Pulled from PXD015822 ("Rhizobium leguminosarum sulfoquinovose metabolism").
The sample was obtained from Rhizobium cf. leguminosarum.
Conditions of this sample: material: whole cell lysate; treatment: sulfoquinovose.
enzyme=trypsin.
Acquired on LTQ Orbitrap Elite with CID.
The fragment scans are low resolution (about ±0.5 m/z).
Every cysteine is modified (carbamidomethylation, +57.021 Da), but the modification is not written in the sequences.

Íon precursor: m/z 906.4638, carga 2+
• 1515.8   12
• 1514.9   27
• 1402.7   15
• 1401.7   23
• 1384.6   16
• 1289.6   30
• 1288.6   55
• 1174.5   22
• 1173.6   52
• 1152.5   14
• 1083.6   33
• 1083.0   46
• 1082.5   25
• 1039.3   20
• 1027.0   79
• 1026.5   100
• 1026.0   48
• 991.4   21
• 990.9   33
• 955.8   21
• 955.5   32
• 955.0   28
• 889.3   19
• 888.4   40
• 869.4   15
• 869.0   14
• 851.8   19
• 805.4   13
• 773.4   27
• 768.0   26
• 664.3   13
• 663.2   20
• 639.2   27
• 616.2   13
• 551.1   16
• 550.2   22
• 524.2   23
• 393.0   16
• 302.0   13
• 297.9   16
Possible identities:
- HCLLN(deam)GLDDIGLTLEK 90%
Mods: deamidation on N5; Theoretical neutral mass: 1810.9135 Da; Matched intensity: 40%; Backbone bonds with an ion: 7 of 15; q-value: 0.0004
Fragment annotation: 1288.6 y12, 1173.6 y11, 888.4 y8, 1289.6 y12 iso1, 1514.9 y14, 773.4 y7, 639.2 b5, 1401.7 y13, 524.2 b4, 1174.5 y11 iso1, 1039.3 b9, 889.3 y8 iso1, 393.0 b3-H2O, 1384.6 y13-NH3, 1402.7 y13 iso1, 1152.5 b10, 1515.8 y14 iso1